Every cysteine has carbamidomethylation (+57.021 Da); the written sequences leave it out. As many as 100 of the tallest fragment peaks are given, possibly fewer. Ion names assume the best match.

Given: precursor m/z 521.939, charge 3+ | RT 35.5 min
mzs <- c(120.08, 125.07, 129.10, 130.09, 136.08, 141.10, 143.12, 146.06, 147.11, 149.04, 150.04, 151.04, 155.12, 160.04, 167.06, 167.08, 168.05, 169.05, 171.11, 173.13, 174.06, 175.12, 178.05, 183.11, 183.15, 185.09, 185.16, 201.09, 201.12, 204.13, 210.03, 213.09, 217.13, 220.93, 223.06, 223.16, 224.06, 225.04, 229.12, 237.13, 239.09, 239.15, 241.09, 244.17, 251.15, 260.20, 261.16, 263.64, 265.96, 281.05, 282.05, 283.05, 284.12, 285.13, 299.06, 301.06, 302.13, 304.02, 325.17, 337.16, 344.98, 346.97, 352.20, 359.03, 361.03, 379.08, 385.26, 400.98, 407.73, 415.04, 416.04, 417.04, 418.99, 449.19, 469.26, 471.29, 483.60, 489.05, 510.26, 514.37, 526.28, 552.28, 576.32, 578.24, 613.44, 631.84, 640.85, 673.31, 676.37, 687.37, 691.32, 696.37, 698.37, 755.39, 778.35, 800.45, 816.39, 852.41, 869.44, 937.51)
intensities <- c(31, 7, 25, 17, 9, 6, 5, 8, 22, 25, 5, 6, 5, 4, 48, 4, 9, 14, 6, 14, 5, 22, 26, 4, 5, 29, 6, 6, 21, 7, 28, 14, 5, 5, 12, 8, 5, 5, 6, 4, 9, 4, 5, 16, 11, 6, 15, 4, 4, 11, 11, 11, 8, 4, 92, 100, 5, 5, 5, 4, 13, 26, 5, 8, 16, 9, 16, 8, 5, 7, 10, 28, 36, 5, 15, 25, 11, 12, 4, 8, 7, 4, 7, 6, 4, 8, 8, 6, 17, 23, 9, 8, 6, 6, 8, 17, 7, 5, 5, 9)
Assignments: 147.11 y1 +K, 204.13 y2 +G, 261.16 y3 +G, 471.29 y5 +PL, 687.37 y7 +SE, 800.45 y8 +L, 937.51 y9 +H, 469.26 y9^2+, 576.32 y11^2+ +TL, 640.85 y12^2+ +E, 676.37 y13^2+ +A, 483.60 y14^3+ +P, 213.09 b2 +DP, 284.12 b3 +A, 129.10 y1-H2O, 130.09 y1-NH3, 631.84 y12-H2O^2+, 185.09 a2
Peptide: DPAETLHLSEPLGGK [99%]
Calculated mass: 1562.7940 Da | Intensity explained: 22% | Cleavages seen: 11 of 14 | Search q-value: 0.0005 | Measured neutral mass: 1562.795 Da | Residues whose order the peaks leave open: T5-L6, S9-E10, P11-L12

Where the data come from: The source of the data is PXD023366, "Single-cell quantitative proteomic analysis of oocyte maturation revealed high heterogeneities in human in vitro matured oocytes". organism=Homo sapiens. Sample details: material: oocyte (single cell); time: metaphase II; treatment: in vitro maturation. Cleaved with trypsin. MS instrument: Q Exactive HF | fragmentation: HCD.